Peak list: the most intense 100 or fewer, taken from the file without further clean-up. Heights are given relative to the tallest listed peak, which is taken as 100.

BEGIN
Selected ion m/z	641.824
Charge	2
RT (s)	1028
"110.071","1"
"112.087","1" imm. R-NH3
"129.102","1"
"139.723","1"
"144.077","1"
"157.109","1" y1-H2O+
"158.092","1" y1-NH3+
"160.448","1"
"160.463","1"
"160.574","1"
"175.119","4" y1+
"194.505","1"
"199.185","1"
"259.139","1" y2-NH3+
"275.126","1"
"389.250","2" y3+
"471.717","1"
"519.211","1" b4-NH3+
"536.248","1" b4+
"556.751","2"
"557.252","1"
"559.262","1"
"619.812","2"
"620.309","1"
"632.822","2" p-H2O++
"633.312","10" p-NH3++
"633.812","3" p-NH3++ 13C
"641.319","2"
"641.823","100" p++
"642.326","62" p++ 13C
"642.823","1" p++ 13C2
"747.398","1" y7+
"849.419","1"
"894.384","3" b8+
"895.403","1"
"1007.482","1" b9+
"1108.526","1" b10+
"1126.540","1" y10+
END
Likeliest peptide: RSYEAGTEITR
Confidence in the match: very strong, 99%
Modified residues: none
Formula: C53H87N17O20
Intensity explained: 92%
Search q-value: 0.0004
Protein match: gamma-butyrobetaine dioxygenase (BBOX1, F1N4U6)
Location: 350-360
Species: Bos taurus
Precursor neutral mass: 1281.633 Da
Stretches of unproven order: S2-E4, A5-E8

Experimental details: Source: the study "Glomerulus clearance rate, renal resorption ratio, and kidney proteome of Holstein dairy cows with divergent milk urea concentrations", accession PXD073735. Source organism: Bos taurus. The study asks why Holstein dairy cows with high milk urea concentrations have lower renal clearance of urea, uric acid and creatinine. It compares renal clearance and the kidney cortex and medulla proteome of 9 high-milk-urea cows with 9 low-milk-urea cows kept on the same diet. Sample details: strain: German Holstein; material: kidney cortex and medulla; medium: total mixed ration, 15% crude protein. The protease here was trypsin. Measured on Q Exactive HF.